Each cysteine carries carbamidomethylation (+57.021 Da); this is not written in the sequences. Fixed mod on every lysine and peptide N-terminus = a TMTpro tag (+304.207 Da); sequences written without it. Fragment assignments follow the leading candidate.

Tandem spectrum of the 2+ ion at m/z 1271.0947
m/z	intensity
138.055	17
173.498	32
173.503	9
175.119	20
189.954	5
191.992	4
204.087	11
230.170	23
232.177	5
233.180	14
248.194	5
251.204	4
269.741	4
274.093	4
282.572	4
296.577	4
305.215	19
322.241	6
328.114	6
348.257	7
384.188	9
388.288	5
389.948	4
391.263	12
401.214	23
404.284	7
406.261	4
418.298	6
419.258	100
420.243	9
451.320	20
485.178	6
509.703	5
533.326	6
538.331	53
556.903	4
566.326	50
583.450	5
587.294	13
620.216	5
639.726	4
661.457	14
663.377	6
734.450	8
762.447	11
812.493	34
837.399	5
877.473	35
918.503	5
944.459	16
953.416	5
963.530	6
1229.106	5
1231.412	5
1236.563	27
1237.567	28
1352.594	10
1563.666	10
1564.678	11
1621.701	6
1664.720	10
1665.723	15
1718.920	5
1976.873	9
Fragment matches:
- y1, 175.119
- tag ion, 305.215
- PDD internal, 328.114
- y3-NH3, 384.188
- a1, 391.263
- y3, 401.214
- b1, 419.258
- a2, 538.331
- b2, 566.326
- y4, 587.294
- PDDYE internal, 620.216
- b3, 663.377
- a4, 734.450
- b4, 762.447
- b5, 877.473
- y7, 944.459
- y9, 1236.563
- y9 M+1, 1237.567
- y12, 1563.666
- y12 M+1, 1564.678
- y13, 1664.720
- y13 M+1, 1665.723
Suggested sequence: NFPVDTPDDYETQQWPER - near certain, 99%
Mods: only the fixed ones; Formula: C107[13C]7H162N26[15N]2O38; Calculated mass: 2540.1780 Da; Precursor error: -1.3 ppm; Explained intensity: 58%; Bonds covered: 11 of 17; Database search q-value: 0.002; Neutral mass: 2540.175 Da; Stretches of unproven order: P7-D9, Y10-E11, T12-Q14, P16-E17

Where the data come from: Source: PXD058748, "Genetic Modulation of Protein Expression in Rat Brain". Origin (species): Rattus norvegicus. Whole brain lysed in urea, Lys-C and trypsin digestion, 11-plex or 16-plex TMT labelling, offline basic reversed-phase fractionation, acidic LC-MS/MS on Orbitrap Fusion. The sample: material: whole brain. Proteins were subjected to digestion with trypsin. The mass spectrometer used was Orbitrap Fusion, with HCD as the fragmentation method.